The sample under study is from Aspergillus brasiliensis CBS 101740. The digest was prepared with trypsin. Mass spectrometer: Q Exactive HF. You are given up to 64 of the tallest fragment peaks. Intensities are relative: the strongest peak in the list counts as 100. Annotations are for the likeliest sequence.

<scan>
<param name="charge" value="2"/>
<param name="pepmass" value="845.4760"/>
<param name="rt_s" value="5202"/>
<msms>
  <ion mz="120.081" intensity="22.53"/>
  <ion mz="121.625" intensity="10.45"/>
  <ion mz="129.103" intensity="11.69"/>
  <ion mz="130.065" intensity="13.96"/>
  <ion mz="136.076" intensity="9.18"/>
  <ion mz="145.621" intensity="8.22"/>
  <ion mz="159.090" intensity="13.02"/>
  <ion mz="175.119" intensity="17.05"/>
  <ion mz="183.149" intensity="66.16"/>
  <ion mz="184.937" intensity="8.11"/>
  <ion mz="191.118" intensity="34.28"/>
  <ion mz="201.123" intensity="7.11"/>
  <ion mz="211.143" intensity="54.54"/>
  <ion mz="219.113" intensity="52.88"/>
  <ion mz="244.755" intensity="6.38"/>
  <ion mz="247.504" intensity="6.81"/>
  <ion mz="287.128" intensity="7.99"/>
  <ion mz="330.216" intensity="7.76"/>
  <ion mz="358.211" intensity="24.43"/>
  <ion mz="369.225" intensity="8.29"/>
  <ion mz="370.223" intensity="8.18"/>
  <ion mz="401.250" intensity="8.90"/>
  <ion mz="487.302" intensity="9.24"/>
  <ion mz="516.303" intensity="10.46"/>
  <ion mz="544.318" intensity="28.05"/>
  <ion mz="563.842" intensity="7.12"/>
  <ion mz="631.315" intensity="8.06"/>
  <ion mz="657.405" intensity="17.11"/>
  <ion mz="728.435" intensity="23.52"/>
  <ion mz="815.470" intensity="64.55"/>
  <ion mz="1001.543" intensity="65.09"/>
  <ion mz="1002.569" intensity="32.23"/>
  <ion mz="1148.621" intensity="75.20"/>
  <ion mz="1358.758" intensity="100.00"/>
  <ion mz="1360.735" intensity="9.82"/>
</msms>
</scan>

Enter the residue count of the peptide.
Residue count: 15.

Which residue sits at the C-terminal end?
Arginine, symbol R.

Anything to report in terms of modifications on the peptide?
No.

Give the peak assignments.
* 1358.758 = y_12
* 1148.621 = y_10
* 183.149 = internal IP-CO
* 1001.543 = y_9
* 815.470 = y_8
* 211.143 = internal IP
* 219.113 = b_2
* 191.118 = a_2
* 544.318 = y_5
* 358.211 = internal FIP
* 728.435 = y_7
* 120.081 = imm(F)
* 657.405 = y_6
* 175.119 = y_1
* 159.090 = imm(W)
* 487.302 = y_4

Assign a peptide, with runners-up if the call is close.
AFIPIFWSALGAQLR
Confidence in the match: 0.99
Runners-up: n/a

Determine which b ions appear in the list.
b2.

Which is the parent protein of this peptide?
Rieske domain-containing protein (ASPBRDRAFT_200894, A0A1L9U4J5), residues 462 to 476.

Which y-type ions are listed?
y1, y4, y5, y6, y7, y8, y9, y10 and y12.